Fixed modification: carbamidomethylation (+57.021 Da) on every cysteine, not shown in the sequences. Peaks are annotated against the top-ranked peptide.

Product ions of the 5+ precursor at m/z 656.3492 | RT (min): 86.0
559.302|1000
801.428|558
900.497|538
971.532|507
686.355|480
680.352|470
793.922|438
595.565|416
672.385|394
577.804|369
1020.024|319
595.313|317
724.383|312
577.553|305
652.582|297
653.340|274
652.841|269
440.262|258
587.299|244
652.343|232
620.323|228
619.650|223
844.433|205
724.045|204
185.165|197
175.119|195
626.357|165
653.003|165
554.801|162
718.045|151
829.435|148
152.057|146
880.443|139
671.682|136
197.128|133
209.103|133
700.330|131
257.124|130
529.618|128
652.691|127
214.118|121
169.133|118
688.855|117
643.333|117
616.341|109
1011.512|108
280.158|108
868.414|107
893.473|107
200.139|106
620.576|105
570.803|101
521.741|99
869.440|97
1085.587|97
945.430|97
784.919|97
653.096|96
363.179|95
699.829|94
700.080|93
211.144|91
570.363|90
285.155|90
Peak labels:
175.119,y(1)
363.179,y(3)
559.302,y(5)
280.158,y(5)^2
672.385,y(6)
801.428,y(7)
900.497,y(8)
971.532,y(9)
554.801,y(10)^2
868.414,b(8)
880.443,b(16)^2
587.299,b(16)^3
619.650,b(17)^3
686.355,b(19)^3
724.045,b(20)^3
1020.024,b(19)-H2O^2
185.165,a(2)
169.133,int PV-CO
197.128,int PV
209.103,int HA
211.144,int LP
257.124,int ANA
724.383,b(20)^3+i
Ranked matches:
1) VIDGDRPDRPRPANAEPVTIHAVELPVMGR, strong
Error: -1.6 ppm
Matched intensity: 47%
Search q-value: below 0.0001
Protein match: LexA repressor (lexA, Q5LRH4)

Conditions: Species listed for the study: Alteromonas macleodii and Ruegeria pomeroyi DSS-3. Sample details: strain: DSS-3; material: cells; medium: glucose + acetate. Protein cleavage by trypsin. Analysis was carried out on Orbitrap Fusion.